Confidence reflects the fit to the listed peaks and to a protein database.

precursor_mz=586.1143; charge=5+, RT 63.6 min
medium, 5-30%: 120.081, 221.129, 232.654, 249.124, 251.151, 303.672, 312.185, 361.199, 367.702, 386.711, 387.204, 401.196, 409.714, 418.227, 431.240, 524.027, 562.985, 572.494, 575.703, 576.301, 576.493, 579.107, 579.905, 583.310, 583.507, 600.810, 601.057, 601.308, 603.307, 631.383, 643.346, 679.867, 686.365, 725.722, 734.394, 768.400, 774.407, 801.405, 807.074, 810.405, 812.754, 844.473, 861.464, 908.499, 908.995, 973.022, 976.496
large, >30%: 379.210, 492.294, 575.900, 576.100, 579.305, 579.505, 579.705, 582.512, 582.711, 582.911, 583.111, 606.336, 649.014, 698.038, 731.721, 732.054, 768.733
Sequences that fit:
#1 HLQINQTFEELRLVTQDTENELKK, probability 0.99
Matched intensity: 61%
Backbone bonds with an ion: 13 of 23
Order taken from the database: H1-L2, L11-V14, T15-Q16, T18-E19, N20-K24
Labelled peaks: 120.081 immonium F, 221.129 int. TF-CO, 249.124 int. TF, 251.151 b2, 303.672 b5++, 361.199 b3-H2O, 367.702 b6++, 379.210 b3, 409.714 b7-NH3++, 418.227 b7++, 431.240 y7++, 492.294 b4, 562.985 y14+++, 582.512 precursor-H2O^5, 582.711 precursor-NH3^5, 582.911 precursor-NH3^5 13C, 583.111 precursor-NH3^5 13C2, 583.310 precursor-NH3^5 13C3, 603.307 y10++, 606.336 b5, 631.383 y5, 649.014 y16+++, 698.038 y17+++, 731.721 y18+++, 732.054 y18+++ 13C, 734.394 b6, 774.407 y19+++, 861.464 y7, 908.499 y15++, 908.995 y15++ 13C, 973.022 y16++, 976.496 y8

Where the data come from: The sample was sourced from Homo sapiens. For digestion, trypsin was used. MS/MS fragmentation: HCD.